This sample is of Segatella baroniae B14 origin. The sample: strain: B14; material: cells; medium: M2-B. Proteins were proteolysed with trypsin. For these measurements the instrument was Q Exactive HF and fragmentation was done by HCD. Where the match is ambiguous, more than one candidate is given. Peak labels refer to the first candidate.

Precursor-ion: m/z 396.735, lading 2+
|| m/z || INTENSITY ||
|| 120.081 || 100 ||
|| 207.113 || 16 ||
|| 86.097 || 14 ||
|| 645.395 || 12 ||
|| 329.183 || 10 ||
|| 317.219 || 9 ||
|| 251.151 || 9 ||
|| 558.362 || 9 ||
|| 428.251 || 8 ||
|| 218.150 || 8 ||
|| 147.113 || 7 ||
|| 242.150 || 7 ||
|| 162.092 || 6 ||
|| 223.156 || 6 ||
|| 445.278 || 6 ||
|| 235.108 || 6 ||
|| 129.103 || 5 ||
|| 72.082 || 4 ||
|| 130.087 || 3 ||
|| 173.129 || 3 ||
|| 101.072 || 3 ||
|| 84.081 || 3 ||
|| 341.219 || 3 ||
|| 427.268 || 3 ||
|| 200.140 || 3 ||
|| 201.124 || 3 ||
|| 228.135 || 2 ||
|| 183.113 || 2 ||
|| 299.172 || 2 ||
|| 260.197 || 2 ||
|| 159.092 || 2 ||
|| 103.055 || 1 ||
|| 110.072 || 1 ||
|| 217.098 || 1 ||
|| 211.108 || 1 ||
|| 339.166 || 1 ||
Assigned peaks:
147.113 → y1
218.150 → y2
317.219 → y3
445.278 → y4
558.362 → y5
645.395 → y6
235.108 → b2
129.103 → y1-H2O
130.087 → y1-NH3
200.140 → y2-H2O
201.124 → y2-NH3
427.268 → y4-H2O
428.251 → y4-NH3
217.098 → b2-H2O
207.113 → a2
228.135 → internal QV
242.150 → internal IQ
299.172 → internal QVA
329.183 → internal SIQ
341.219 → internal IQV
72.082 → V immonium
84.081 → K-NH3 immonium
86.097 → L/I immonium
101.072 → Q immonium
120.081 → F immonium
Match: FSIQVAK - 99%
PTMs: none | Matched intensity: 88% | Bond coverage: 6 of 6 | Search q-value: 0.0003 | Measured neutral mass: 791.455 Da | Stretches of unproven order: none